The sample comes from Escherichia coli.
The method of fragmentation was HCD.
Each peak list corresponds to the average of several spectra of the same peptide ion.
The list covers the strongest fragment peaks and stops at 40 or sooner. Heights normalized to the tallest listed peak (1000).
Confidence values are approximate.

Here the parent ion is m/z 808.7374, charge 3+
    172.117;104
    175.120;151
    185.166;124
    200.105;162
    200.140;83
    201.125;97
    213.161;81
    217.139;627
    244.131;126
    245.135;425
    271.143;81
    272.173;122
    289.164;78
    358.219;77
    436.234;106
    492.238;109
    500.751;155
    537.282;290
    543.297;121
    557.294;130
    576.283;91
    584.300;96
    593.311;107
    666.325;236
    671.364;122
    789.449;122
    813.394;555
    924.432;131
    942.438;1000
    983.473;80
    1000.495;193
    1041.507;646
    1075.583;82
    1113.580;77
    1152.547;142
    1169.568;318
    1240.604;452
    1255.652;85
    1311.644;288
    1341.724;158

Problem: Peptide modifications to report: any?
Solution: No.

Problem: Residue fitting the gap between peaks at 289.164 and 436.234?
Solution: Difference 147.070, in line with phenylalanine (F) (residue mass 147.068).

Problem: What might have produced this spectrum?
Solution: MLLDKNGNNLAAQVEFETFNR - 99%

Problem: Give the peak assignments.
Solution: 175.120 y1 | 289.164 y2 | 436.234 y3 | 537.282 y4 | 666.325 y5 | 813.394 y6 | 942.438 y7 | 1041.507 y8 | 1169.568 y9 | 1240.604 y10 | 1311.644 y11 | 245.135 b2 | 358.219 b3 | 1000.495 b9 | 500.751 b9^2 | 1113.580 b10 | 557.294 b10^2 | 1255.652 b12 | 924.432 y7-H2O | 1152.547 y9-NH3 | 576.283 y9-H2O^2 | 983.473 b9-NH3 | 492.238 b9-NH3^2 | 217.139 a2 | 200.105 internal-AQ | 244.131 internal-DK | 271.143 internal-AAQ

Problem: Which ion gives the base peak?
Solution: The identity of the m/z 942.438 peak is y7: the last 7 residues (EFETFNR), charge 1+.

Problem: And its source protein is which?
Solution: RNA polymerase-associated protein RapA (rapA, P60240), residues 843 to 863.

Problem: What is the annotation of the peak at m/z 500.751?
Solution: The peak at m/z 500.751 is assigned to b9^2, which represents the first 9 residues (MLLDKNGNN), charge 2+.

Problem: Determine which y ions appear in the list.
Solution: y1, y2, y3, y4, y5, y6, y7, y8, y9, y10 and y11.